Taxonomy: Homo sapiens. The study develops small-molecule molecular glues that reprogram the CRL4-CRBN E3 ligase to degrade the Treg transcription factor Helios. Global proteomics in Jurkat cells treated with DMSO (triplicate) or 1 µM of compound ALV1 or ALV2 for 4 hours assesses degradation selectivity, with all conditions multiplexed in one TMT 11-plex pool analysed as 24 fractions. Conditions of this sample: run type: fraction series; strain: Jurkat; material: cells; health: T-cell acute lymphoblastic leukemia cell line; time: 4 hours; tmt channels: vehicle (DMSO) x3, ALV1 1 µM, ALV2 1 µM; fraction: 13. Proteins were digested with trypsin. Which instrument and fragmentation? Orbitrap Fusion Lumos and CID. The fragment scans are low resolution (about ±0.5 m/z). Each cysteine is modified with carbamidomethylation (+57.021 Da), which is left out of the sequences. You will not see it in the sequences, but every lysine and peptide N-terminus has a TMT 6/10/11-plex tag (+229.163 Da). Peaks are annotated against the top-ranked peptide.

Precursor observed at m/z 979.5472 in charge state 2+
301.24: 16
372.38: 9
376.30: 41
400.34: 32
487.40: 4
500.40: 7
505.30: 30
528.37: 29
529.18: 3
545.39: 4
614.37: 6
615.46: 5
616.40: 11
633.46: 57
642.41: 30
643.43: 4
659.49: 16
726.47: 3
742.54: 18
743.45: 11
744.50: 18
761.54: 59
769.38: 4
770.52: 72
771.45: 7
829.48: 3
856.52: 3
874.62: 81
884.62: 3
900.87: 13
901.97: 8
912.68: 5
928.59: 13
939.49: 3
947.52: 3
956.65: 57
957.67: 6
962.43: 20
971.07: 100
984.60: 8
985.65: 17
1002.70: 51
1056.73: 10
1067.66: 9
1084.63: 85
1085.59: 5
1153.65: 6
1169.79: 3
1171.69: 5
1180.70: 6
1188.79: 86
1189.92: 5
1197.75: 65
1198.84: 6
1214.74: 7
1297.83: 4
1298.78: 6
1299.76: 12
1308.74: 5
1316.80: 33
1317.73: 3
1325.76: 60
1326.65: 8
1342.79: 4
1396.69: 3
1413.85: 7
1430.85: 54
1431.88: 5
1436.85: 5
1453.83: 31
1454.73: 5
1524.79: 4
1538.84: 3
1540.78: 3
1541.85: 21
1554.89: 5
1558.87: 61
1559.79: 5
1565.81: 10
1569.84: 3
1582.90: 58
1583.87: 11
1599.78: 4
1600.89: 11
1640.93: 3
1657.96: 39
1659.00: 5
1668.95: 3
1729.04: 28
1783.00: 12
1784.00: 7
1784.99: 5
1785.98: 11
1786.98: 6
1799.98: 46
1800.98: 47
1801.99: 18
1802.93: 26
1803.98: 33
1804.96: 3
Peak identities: 376.30 is y1+ | 505.30 is y2+ | 633.46 is y3+ | 761.54 is y4+ | 874.62 is y5+ | 1002.70 is y6+ | 1188.79 is y7+ | 1316.80 is y8+ | 1430.85 is y9+ | 1558.87 is y10+ | 1657.96 is y11+ | 829.48 is y11++ | 301.24 is b1+ | 400.34 is b2+ | 528.37 is b3+ | 642.41 is b4+ | 770.52 is b5+ | 956.65 is b6+ | 1084.63 is b7+ | 1197.75 is b8+ | 1325.76 is b9+ | 1453.83 is b10+ | 1582.90 is b11+ | 487.40 is y2-H2O+ | 616.40 is y3-NH3+ | 744.50 is y4-NH3+ | 856.52 is y5-H2O+ | 984.60 is y6-H2O+ | 985.65 is y6-NH3+ | 1171.69 is y7-NH3+ | 1298.78 is y8-H2O+ | 1299.76 is y8-NH3+ | 1413.85 is y9-NH3+ | 1541.85 is y10-NH3+ | 1640.93 is y11-NH3+ | 939.49 is b6-NH3+ | 1067.66 is b7-NH3+ | 1180.70 is b8-NH3+ | 1308.74 is b9-NH3+ | 1436.85 is b10-NH3+ | 1565.81 is b11-NH3+ | 372.38 is a2+ | 500.40 is a3+ | 614.37 is a4+ | 742.54 is a5+ | 928.59 is a6+ | 1056.73 is a7+ | 1169.79 is a8+ | 1297.83 is a9+ | 1554.89 is a11+ | 529.18 is b3+ iso1 | 643.43 is b4+ iso1 | 771.45 is b5+ iso1 | 957.67 is b6+ iso1 | 1085.59 is b7+ iso1 | 1189.92 is y7+ iso1 | 1198.84 is b8+ iso1 | 1317.73 is y8+ iso1 | 1326.65 is b9+ iso1 | 1431.88 is y9+ iso1 | 1454.73 is b10+ iso1 | 1559.79 is y10+ iso1 | 1583.87 is b11+ iso1 | 1659.00 is y11+ iso1
Matches:
1. AVQNQWQLQQEK (99%)
Mods: only the fixed ones
Monoisotopic mass: 1957.0787 Da
Precursor error: +0.6 ppm
Matched intensity: 75%
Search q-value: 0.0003
Taxon: Homo sapiens